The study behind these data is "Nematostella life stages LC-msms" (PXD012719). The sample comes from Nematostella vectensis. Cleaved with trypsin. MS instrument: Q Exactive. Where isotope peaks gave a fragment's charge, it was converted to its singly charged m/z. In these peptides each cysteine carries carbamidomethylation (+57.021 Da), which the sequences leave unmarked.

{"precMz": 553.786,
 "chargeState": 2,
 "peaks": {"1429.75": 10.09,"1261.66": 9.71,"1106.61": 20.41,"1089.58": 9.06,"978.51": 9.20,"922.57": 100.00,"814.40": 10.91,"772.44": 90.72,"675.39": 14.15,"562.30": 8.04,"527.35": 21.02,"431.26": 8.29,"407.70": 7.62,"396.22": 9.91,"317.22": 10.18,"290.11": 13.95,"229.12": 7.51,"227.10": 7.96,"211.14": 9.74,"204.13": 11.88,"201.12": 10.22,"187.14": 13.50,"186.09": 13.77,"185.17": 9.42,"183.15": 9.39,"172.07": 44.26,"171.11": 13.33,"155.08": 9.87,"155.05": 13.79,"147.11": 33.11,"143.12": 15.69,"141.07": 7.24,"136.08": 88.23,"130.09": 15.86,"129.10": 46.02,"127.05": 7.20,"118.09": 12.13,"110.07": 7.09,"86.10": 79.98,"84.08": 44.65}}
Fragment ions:
| m/z | ion |
|---|---|
| 84.08 | K-NH3 immonium |
| 86.10 | L/I immonium |
| 129.10 | y1-H2O |
| 130.09 | y1-NH3 |
| 136.08 | Y immonium |
| 143.12 | int. AV-CO |
| 147.11 | y1 |
| 155.05 | b2-NH3 |
| 171.11 | int. AV |
| 172.07 | b2 |
| 183.15 | int. PL-CO |
| 186.09 | int. NA |
| 211.14 | int. PL |
| 317.22 | y3 |
| 431.26 | y4 |
| 562.30 | y5 |
| 675.39 | y6 |
| 772.44 | y7 |
Peptide call: GNYPLMNAVK
Match probability: 99%
Chemical formula: C49H79N13O14S
Monoisotopic mass: 1105.5590 Da
Explained intensity: 63%
Bonds covered: 7 of 9
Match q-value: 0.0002
Source protein: GH18 domain-containing protein (NEMVEDRAFT_v1g177213, A7RFM3)
Residues: 377-386
Protein's organism: Nematostella vectensis
Neutral mass: 1105.557 Da
Order not shown by the fragments: G1-N2, A8-V9